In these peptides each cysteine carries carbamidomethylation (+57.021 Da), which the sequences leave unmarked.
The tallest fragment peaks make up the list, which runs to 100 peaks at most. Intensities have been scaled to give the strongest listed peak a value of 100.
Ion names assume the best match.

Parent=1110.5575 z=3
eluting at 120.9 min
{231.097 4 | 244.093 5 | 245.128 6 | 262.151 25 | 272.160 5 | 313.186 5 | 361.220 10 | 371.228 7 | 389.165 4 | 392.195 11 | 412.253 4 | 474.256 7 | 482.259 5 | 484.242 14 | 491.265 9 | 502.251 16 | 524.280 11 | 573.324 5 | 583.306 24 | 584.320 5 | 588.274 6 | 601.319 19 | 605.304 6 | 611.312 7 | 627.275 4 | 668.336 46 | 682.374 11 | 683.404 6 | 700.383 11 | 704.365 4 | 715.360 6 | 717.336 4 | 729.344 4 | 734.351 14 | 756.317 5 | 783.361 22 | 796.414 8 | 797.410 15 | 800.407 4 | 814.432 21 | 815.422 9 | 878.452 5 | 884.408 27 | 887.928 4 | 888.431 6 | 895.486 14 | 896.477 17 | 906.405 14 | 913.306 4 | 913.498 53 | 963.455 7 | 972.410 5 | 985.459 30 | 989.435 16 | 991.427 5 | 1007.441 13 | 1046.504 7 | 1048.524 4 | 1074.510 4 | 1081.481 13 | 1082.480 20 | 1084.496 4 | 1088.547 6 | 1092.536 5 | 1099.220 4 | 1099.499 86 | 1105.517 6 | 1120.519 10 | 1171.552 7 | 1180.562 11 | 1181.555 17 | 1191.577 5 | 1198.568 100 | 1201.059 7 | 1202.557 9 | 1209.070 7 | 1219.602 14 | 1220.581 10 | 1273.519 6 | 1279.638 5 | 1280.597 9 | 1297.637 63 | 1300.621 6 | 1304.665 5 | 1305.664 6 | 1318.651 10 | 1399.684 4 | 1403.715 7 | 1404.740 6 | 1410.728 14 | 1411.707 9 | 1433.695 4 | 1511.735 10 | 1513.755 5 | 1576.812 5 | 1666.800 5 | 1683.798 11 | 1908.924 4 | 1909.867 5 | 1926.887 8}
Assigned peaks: 231.097 [b2], 244.093 [int. NE], 245.128 [y2-NH3], 262.151 [y2], 272.160 [int. TGL], 313.186 [int. VVN], 361.220 [y3], 371.228 [int. TGLV], 389.165 [b4], 392.195 [int. PFF], 412.253 [int. VVNV], 474.256 [a5], 484.242 [b5-H2O], 491.265 [int. VPFF], 502.251 [b5], 524.280 [y4], 573.324 [a6], 583.306 [b6-H2O], 601.319 [b6], 605.304 [int. PFFVN], 611.312 [y5], 668.336 [y6], 682.374 [b7-H2O], 700.383 [b7], 734.351 [int. PFFVNE], 783.361 [y7], 796.414 [b8-H2O], 797.410 [b8-NH3], 814.432 [b8], 884.408 [y8], 895.486 [b9-H2O], 896.477 [b9-NH3], 913.498 [b9], 985.459 [y9], 1081.481 [y10-H2O], 1082.480 [y10-NH3], 1099.499 [y10], 1180.562 [y11-H2O], 1181.555 [y11-NH3], 1198.568 [y11], 1209.070 [y22++], 1279.638 [y12-H2O], 1280.597 [y12-NH3], 1297.637 [y12], 1410.728 [y13], 1666.800 [y16-NH3], 1683.798 [y16], 1909.867 [y18-NH3], 1926.887 [y18]
Top candidate: TETGLVVNVPFFVNEGDTLVVNTTDGSYVSR
Est. probability: 0.99
Mods: none; Molecular formula: C147H229N37O51; Theoretical neutral mass: 3328.6463 Da; Explained intensity: 72%; Species: Bacillus atrophaeus; Observed mass: 3328.651 Da

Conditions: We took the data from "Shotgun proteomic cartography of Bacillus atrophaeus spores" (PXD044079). In terms of species, the sample is from Bacillus atrophaeus ATCC 9372. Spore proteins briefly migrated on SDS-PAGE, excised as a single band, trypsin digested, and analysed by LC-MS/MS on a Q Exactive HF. Conditions of this sample: strain: ATCC 9372; material: spores; extract: SDS-PAGE single band, trypsin digest. Proteins were digested with trypsin. The spectra were recorded on Q Exactive HF.